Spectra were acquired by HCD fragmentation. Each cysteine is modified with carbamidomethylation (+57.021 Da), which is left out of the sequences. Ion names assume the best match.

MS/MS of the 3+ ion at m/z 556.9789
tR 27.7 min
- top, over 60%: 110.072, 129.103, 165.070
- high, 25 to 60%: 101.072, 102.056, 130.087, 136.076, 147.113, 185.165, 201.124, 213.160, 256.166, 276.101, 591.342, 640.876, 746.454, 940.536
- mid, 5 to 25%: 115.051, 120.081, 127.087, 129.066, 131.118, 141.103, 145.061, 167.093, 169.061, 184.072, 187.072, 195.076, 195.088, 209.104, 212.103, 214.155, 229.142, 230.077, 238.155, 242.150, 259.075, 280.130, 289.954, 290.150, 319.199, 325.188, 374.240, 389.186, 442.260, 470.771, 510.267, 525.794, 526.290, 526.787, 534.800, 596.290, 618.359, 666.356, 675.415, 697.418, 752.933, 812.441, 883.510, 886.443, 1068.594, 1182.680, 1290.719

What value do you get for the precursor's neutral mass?
Neutral mass = 3 × (m/z − 1.00728) = 1667.915 Da.

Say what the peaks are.
147.113 = y1 +K; 319.199 = y3 +TA; 675.415 = y6 +TRV; 746.454 = y7 +A; 883.510 = y8 +H; 442.260 = y8(2+); 940.536 = y9 +G; 470.771 = y9(2+); 1068.594 = y10 +Q; 534.800 = y10(2+); 591.342 = y11(2+) +L; 640.876 = y12(2+) +V; 697.418 = y13(2+) +I; 276.101 = b2 +M(ox)Q; 389.186 = b3 +I; 129.103 = y1-H2O; 130.087 = y1-NH3; 201.124 = y2-NH3; 525.794 = y10-H2O(2+); 526.290 = y10-NH3(2+); 752.933 = y14-NH3(2+); 212.103 = b2-CH4SO; 259.075 = b2-NH3; 325.188 = b3-CH4SO; 167.093 = internal GH-CO; 185.165 = internal IV-CO; 195.088 = internal GH; 209.104 = internal HA; 213.160 = internal IV; 214.155 = internal QI-CO; 242.150 = internal QI; 101.072 = Imm-Q; 110.072 = Imm-H; 526.787 = y10-NH3(2+) iso1

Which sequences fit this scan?
M(ox)QIVLQGHATRVTAK (prob. 0.99)